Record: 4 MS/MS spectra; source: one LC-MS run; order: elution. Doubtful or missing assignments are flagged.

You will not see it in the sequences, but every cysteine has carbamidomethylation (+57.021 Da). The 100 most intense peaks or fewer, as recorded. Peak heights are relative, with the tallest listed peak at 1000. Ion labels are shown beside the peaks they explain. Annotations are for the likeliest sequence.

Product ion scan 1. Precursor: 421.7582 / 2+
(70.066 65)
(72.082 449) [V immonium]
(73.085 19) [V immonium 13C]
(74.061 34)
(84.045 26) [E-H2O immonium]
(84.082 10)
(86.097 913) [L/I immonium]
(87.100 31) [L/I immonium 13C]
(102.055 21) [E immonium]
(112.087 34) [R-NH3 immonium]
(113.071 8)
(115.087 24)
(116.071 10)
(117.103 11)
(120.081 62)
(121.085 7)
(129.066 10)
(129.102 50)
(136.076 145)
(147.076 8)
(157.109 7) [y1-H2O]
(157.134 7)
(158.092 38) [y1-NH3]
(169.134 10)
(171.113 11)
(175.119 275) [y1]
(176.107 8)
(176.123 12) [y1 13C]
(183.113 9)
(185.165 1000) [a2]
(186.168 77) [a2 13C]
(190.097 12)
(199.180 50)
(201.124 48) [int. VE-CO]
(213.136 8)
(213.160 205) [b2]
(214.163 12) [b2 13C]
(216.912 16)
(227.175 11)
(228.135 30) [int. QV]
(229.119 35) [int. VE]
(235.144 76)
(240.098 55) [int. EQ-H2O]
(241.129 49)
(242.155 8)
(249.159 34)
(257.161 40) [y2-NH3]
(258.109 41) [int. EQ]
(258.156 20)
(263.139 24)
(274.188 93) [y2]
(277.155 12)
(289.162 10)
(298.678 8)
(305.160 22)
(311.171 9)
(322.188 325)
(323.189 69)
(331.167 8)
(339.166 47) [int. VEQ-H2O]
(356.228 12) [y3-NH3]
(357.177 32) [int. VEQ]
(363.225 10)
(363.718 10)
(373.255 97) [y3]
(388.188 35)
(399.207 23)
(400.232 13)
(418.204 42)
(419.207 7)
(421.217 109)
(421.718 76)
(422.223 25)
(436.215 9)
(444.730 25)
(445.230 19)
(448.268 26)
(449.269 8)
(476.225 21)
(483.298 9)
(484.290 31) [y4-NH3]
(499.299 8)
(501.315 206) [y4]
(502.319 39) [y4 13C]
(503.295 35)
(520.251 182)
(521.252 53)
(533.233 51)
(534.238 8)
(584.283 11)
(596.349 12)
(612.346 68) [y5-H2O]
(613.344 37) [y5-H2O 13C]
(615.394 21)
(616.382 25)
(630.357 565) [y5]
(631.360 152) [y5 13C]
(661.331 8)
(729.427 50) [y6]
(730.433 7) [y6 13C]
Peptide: LVEQVVR - 95%
Another precursor seems to contribute: VYILNKDEGGR/3 at m/z 421.89, with b2 263.139, y3 289.162, y4 418.204, y5 533.233, y6 661.331

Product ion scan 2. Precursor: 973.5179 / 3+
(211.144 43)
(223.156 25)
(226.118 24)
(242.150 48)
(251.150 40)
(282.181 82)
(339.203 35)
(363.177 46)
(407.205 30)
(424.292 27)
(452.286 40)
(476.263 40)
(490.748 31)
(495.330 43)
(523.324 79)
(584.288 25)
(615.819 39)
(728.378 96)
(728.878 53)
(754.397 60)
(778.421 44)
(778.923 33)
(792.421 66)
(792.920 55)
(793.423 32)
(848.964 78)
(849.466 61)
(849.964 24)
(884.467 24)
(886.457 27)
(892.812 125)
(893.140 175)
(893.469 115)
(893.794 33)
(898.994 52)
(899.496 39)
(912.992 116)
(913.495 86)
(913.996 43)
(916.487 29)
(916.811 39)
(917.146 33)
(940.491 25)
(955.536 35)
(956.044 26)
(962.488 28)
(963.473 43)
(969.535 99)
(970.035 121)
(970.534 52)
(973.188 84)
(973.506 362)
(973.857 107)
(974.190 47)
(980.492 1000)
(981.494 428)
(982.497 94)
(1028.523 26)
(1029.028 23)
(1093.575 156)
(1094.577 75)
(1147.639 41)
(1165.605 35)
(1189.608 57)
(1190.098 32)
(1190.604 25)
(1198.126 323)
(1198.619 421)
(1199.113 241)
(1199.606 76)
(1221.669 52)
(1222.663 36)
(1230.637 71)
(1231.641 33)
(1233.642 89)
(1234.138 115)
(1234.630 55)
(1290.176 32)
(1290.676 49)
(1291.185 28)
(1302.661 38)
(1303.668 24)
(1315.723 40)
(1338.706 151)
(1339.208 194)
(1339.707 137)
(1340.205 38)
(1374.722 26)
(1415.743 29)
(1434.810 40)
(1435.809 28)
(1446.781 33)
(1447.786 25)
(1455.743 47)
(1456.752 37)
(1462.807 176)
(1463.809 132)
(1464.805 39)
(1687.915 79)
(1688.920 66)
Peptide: no reliable match

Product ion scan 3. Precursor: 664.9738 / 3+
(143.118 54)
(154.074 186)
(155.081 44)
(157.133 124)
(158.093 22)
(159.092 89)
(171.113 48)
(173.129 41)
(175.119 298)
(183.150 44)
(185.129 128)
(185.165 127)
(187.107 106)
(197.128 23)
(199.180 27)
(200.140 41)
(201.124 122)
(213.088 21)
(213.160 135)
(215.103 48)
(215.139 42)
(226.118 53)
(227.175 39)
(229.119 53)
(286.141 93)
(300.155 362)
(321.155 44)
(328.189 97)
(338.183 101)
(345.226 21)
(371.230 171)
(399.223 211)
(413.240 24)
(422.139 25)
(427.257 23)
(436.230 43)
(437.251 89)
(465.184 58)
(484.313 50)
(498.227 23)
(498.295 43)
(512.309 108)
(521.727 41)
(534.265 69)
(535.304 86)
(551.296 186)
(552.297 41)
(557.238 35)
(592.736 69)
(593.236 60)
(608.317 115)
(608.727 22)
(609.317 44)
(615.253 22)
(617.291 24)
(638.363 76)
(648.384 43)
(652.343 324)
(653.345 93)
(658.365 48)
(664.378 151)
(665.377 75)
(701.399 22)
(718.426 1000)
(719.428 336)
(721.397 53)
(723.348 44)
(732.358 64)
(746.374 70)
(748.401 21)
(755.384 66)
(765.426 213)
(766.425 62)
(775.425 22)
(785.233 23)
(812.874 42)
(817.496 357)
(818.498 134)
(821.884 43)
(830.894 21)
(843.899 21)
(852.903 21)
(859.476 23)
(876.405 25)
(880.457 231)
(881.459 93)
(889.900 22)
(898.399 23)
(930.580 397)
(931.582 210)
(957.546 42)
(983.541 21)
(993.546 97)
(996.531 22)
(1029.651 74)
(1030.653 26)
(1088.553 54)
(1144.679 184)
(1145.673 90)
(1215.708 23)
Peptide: unidentified
Part of the spectrum fits: LADVLVPFLVSR/2 at m/z 664.90, with y1 175.119, b2 185.129, b3 300.155, b4 399.223, b5 512.309, y6 718.426, y7 817.496, y8 930.580, y9 1029.651, y10 1144.679, y11 1215.708

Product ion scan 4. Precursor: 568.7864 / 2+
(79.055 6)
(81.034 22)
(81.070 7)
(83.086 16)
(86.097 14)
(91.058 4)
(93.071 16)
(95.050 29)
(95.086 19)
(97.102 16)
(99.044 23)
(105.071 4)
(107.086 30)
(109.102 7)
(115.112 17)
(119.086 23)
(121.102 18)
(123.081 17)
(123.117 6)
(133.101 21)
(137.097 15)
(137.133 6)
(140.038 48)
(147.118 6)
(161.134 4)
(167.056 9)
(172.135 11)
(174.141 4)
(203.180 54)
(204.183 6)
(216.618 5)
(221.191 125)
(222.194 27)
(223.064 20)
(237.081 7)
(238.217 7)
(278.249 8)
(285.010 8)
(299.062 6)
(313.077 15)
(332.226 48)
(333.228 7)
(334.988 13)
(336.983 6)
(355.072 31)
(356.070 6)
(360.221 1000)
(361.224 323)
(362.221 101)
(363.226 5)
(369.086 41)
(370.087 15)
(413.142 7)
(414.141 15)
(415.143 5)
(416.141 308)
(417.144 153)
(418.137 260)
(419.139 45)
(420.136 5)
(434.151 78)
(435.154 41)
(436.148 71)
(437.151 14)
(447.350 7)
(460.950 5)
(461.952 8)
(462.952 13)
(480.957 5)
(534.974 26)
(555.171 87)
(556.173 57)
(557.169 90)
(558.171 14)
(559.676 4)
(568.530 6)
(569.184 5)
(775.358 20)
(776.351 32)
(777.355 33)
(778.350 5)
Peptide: no reliable match

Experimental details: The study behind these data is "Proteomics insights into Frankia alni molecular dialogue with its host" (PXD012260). The sample is from Frankia alni ACN14a. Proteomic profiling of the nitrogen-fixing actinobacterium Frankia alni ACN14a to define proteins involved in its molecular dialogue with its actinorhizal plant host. Recorded for this sample: strain: ACN14a. Digest: trypsin. MS instrument: Q Exactive.